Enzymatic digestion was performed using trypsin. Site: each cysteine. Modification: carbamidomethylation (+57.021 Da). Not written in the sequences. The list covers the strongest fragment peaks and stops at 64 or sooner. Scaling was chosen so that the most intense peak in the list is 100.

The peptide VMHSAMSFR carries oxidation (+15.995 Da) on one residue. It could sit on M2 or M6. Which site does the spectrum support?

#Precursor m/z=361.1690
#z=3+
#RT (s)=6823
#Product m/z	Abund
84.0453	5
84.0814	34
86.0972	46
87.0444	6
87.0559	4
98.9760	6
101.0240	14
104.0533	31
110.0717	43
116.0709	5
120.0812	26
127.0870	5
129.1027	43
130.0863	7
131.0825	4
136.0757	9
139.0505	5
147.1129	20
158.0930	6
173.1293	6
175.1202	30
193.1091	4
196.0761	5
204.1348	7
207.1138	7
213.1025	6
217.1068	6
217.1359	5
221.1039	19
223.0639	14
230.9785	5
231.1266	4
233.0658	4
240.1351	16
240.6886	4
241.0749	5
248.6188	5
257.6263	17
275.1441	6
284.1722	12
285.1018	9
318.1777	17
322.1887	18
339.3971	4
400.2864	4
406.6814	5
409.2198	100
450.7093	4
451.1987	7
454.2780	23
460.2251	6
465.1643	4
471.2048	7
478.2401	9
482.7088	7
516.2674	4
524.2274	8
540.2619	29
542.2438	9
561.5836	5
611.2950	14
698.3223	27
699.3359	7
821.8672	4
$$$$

y4 at 540.2619, y5 at 611.2950 and y6 at 698.3223: consistent with M2, not with M6. Modification site M2, peptide VM(+15.99)HSAMSFR.

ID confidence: high, 99%
Peak labels:
- 175.12: y1
- 322.19: y2
- 409.22: y3
- 540.26: y4
- 611.30: y5
- 698.32: y6
- 471.20: b4
- 542.24: b5
- 158.09: y1-NH3
- 482.71: y8-H2O++
- 478.24: b5-CH4SO
- 524.23: b5-H2O
- 285.10: int M(+15.99)H
- 104.05: imm. M
- 110.07: imm. H
- 120.08: imm. F